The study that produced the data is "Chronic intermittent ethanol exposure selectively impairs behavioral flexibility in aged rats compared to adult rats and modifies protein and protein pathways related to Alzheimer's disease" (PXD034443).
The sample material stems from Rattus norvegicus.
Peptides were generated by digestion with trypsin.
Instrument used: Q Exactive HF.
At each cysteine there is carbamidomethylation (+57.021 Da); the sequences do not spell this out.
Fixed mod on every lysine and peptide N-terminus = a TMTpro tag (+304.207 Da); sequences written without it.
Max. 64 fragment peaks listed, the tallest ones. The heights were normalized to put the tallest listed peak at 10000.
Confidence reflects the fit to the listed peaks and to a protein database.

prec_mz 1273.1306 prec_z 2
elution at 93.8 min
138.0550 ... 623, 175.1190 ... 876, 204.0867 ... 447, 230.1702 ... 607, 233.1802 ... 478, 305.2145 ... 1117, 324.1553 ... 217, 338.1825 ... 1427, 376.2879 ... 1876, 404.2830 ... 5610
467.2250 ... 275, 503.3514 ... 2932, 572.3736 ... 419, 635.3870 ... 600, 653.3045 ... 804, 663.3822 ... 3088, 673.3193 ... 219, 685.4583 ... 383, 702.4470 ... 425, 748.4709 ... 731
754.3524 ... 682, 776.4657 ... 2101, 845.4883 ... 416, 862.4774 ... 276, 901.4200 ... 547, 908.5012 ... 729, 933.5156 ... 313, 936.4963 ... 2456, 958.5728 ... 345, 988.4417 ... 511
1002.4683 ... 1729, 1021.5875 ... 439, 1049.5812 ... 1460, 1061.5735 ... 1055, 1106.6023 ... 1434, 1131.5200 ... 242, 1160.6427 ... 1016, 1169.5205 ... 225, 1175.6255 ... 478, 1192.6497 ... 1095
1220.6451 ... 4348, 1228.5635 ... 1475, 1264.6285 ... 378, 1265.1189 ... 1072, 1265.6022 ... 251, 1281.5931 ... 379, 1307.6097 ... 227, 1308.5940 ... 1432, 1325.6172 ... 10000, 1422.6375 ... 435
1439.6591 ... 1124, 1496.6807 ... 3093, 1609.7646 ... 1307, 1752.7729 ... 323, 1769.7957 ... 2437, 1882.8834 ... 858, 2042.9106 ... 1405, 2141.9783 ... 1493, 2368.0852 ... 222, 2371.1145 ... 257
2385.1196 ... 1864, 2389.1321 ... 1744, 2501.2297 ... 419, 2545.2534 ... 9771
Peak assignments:
175.12	y1 +R
338.18	y2 +Y
467.23	y3 +E
653.30	y4 +W
754.35	y5 +T
901.42	y6 +F
1002.47	y7 +T
1131.52	y8 +E
1228.56	y9 +P
1325.62	y10 +P
1439.66	y11 +N
1496.68	y12 +G
1609.76	y13 +L
1769.80	y14 +C
1882.88	y15 +I
2042.91	y16 +C
2141.98	y17 +V
404.28	b1 +V
503.35	b2 +V
663.38	b3 +C
776.47	b4 +I
936.50	b5 +C
1049.58	b6 +L
1106.60	b7 +G
1220.65	b8 +N
1307.61	y10-H2O
1308.59	y10-NH3
1422.64	y11-NH3
1752.77	y14-NH3
376.29	a1
635.39	a3
748.47	a4
908.50	a5
1021.59	a6
1192.65	a8
1264.63	prec-NH3 2+
2545.25	prec
324.16	int. PPE
673.32	int. PPETFT
305.21	intact tag
Possible identities:
* VVCICLGNPPETFTWEYR, probability 99%
PTMs: only the fixed ones | Theoretical neutral mass: 2544.2466 Da | Explained intensity: 84% | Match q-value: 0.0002 | Observed mass: 2544.247 Da | Stretches of unproven order: none